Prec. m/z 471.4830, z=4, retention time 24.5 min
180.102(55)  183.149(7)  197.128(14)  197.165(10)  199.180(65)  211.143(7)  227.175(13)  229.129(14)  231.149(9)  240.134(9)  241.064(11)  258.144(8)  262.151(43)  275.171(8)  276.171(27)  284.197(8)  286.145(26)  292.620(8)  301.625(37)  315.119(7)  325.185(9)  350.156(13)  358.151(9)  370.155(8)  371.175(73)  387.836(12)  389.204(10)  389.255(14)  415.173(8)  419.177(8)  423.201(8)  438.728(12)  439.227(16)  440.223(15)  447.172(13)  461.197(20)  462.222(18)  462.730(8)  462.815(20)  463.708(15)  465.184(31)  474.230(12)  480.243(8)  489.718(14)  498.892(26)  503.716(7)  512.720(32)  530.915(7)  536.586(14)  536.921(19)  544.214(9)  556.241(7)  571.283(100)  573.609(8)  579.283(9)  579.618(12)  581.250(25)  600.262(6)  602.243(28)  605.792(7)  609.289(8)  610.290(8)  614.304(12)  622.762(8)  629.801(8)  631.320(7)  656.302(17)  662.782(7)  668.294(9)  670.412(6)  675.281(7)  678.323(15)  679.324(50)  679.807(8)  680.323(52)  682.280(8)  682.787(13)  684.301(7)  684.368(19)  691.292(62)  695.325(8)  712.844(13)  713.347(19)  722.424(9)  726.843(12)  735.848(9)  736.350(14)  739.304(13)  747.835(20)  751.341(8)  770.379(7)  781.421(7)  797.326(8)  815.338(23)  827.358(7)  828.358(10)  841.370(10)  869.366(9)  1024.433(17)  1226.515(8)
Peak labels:
350.156,y3
465.184,y4
602.243,y5
301.625,y5 2+
739.304,y6
370.155,y6 2+
1024.433,y9
512.720,y9 2+
581.250,y10 2+
387.836,y10 3+
662.782,y11 2+
691.292,y12 2+
461.197,y12 3+
747.835,y13 2+
498.892,y13 3+
536.586,y14 3+
579.283,y15 3+
276.171,b2
389.255,b3
722.424,b6
447.172,y4-H2O
292.620,y5-H2O 2+
503.716,y9-H2O 2+
682.280,y12-H2O 2+
284.197,internal LIG
358.151,internal GYH
415.173,internal GYHG
423.201,internal HGEV
536.921,y14 3+ M+1
579.618,y15 3+ M+1
682.787,y12-H2O 2+ M+1
Potential peptides:
  FKLIGYHGEVHHDGHH: 0.99
Modifications: none
Chemical formula: C86H119N27O22
Calculated monoisotopic mass: 1881.9023 Da
Precursor error: +0.3 ppm
Explained intensity: 33%
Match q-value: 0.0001
Species: Chaetomium thermophilum
Neutral mass: 1881.903 Da
Order not fixed by the main ion series: G8-V10, G14-H16

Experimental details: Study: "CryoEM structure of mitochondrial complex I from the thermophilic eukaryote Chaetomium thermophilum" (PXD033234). The origin of the sample is Thermochaetoides thermophila. Experimental condition: material: purified mitochondrial complex I. Proteins were digested with trypsin. Acquisition: HCD on Orbitrap Fusion Lumos.